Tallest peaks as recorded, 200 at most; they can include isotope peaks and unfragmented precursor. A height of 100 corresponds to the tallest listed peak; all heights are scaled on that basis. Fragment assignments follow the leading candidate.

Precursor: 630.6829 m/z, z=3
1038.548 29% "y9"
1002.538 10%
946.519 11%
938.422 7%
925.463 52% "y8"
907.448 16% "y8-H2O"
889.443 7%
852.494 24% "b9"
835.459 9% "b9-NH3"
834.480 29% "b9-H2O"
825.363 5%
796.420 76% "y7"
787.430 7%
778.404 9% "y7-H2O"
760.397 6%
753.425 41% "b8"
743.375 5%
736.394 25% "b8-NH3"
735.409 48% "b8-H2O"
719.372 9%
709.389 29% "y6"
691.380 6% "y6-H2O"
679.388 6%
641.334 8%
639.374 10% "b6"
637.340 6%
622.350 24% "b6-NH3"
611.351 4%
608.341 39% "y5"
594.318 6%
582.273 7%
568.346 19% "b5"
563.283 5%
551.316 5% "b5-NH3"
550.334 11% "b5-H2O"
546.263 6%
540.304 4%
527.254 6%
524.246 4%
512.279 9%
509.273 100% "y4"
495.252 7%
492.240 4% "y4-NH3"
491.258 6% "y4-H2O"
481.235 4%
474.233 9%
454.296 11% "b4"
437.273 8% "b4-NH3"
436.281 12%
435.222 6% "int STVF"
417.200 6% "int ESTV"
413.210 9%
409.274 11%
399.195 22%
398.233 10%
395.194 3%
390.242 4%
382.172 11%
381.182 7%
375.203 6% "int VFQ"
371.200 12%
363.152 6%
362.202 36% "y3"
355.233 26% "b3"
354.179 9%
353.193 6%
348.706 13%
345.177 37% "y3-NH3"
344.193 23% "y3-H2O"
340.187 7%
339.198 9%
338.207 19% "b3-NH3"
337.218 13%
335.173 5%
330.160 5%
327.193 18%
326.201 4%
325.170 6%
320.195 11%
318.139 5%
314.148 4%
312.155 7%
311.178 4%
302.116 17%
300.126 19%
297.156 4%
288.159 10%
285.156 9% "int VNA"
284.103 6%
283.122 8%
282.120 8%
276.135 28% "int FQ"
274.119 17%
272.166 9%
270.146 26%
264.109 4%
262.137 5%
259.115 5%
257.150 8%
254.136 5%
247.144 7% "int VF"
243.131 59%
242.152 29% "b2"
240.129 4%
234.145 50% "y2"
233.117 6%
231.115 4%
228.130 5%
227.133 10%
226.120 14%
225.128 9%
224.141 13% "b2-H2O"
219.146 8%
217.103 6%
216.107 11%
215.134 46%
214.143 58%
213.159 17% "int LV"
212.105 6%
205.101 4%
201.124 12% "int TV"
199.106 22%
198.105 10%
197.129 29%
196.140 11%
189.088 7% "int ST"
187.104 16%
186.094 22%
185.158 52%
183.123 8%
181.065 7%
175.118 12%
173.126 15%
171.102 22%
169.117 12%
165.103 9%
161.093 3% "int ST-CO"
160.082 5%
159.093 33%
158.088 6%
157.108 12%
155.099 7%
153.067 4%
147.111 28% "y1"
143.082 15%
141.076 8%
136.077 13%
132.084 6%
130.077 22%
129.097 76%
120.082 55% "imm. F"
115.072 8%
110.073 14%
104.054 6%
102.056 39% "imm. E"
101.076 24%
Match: QILVNAGGVLESTVFQSK (uncertain, 50%); or QLLVNAGGVLESTVFQSK (uncertain, 50%)
The sequence fits with Ile and with Leu.
Measured neutral mass: 1889.027 Da

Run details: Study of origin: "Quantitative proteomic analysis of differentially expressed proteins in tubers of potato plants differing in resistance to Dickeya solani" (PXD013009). Derived from Solanum tuberosum. Peptides were generated by digestion with trypsin. The mass spectrometer used for acquisition was Q Exactive.